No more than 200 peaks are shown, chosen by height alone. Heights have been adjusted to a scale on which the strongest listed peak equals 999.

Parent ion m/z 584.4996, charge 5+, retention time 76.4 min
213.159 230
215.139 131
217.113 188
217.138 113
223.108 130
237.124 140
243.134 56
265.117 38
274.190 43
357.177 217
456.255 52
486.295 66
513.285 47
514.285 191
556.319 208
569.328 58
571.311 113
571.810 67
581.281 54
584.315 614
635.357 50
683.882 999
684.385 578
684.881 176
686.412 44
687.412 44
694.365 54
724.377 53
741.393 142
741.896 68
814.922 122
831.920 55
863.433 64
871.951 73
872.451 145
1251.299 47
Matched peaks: 514.285 -> y9++, 571.311 -> y10++ +N, 635.357 -> y11++ +K, 683.882 -> y12++ +P, 456.255 -> y12+++, 741.393 -> y13++ +D, 814.922 -> y14++ +F, 871.951 -> y15++ +N, 213.159 -> b2 +LV, 569.328 -> b5 +IEN, 863.433 -> y15-NH3++, 215.139 -> internal-TL, 243.134 -> internal-IE, 357.177 -> internal-IEN, 571.810 -> y10++ isotope, 684.385 -> y12++ isotope, 684.881 -> y12++ 2nd isotope, 741.896 -> y13++ isotope, 872.451 -> y15++ isotope
Interpretation: LVIENLEDSYNFDPKNPTLRGEQAR - 90%
Molecular formula: C127H200N36O43
Organism: Streptococcus mutans
Neutral mass: 2917.462 Da
Residues the ladder does not order: L1-V2, I3-N5, L6-Y10, P17-R25

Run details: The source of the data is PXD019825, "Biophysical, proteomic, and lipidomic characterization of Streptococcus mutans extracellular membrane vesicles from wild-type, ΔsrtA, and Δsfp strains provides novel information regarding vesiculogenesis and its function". The sample material stems from Streptococcus mutans serotype C. Conditions of this sample: material: cytoplasmic membrane; medium: Terleckyj defined medium; genotype: srtA deletion. Proteolysis was carried out with trypsin. Instrument: Q Exactive HF.